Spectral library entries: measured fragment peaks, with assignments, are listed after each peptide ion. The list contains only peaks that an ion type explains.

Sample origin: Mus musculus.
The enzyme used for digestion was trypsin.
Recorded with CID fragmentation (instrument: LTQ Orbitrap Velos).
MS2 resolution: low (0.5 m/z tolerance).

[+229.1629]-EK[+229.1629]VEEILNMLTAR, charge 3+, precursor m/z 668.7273
537.6 = 999 <b5(2+)>
650.3 = 298 <b7(2+)>
705.4 = 394 <y6>
707.7 = 934 <b8(2+)>
773.1 = 499 <b9(2+)>
818.5 = 321 <y7>
819.5 = 200 <y7+i>
823.6 = 302 <y12(2+)>
915.8 = 255 <b12(2+)>
931.5 = 234 <y8>
ID confidence: near certain

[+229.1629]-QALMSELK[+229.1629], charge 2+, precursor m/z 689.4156
330.2 = 165 <a1>
358.2 = 441 <b1>
359.1 = 50 <b1+i>
376.3 = 353 <y1>
401.2 = 97 <a2>
429.3 = 490 <b2>
489.4 = 625 <y2>
490.4 = 51 <y2+i>
514.4 = 90 <a3>
542.4 = 680 <b3>
543.2 = 59 <b3+i>
600.4 = 40 <y3-H2O>
618.4 = 239 <y3>
673.4 = 590 <b4>
674.5 = 109 <b4+i>
680.3 = 194 <precursor-H2O(2+)>
705.5 = 695 <y4>
706.5 = 59 <y4+i>
742.4 = 51 <b5-H2O>
760.4 = 207 <b5>
761.3 = 38 <b5+i>
836.4 = 925 <y5>
837.4 = 64 <y5+i>
861.5 = 60 <a6>
871.5 = 135 <b6-H2O>
889.4 = 634 <b6>
890.5 = 66 <b6+i>
949.5 = 566 <y6>
950.5 = 62 <y6+i>
1002.5 = 356 <b7>
1020.6 = 999 <y7>
1021.6 = 86 <y7+i>
ID confidence: near certain

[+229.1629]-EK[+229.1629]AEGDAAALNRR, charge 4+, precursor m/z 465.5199
175.1 = 50 <y1>
386.2 = 766 <y7(2+)>
443.9 = 62 <y8(2+)>
458.9 = 86 <b4(2+)>
472.3 = 26 <y9(2+)>
541.3 = 71 <y4-NH3>
544.9 = 999 <b6(2+)>
558.4 = 23 <y4>
562.3 = 171 <b12(3+)>
580.4 = 241 <b7(2+)>
612.3 = 98 <y5-NH3>
615.9 = 215 <b8(2+)>
651.4 = 169 <b9(2+)>
ID confidence: near certain

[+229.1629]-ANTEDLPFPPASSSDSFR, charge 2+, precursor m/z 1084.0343
409.3 = 127 <y3>
645.3 = 132 <b4>
646.3 = 35 <b4+i>
743.4 = 61 <b5-NH3>
760.4 = 999 <b5>
761.4 = 612 <b5+i>
785.4 = 50 <y7>
873.4 = 367 <b6>
935.5 = 36 <y9-H2O>
970.6 = 77 <b7>
971.5 = 40 <b7+i>
1032.4 = 37 <y10-H2O>
1050.4 = 419 <y10>
1089.6 = 70 <a8>
1117.5 = 307 <b8>
1294.6 = 364 <y12>
1382.7 = 30 <b11>
1390.6 = 83 <y13-NH3>
1407.6 = 537 <y13>
1522.7 = 32 <y14>
1758.8 = 40 <b15>
ID confidence: near certain

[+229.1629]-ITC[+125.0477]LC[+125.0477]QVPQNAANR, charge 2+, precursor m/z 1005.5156
343.2 = 132 <b1>
672.4 = 102 <b3>
753.3 = 138 <y7-NH3>
770.4 = 906 <y7>
771.4 = 247 <y7+i>
785.4 = 190 <b4>
869.5 = 154 <y8>
980.4 = 92 <y9-NH3>
996.7 = 430 <precursor-H2O(2+)>
1013.4 = 82 <b5>
1141.4 = 520 <b6>
1142.5 = 133 <b6+i>
1225.5 = 308 <y10>
1226.6 = 83 <y10+i>
1240.5 = 999 <b7>
1241.6 = 256 <b7+i>
1338.6 = 129 <y11>
1566.6 = 207 <y12>
1650.8 = 114 <b11>
1667.6 = 566 <y13>
1668.6 = 162 <y13+i>
ID confidence: near certain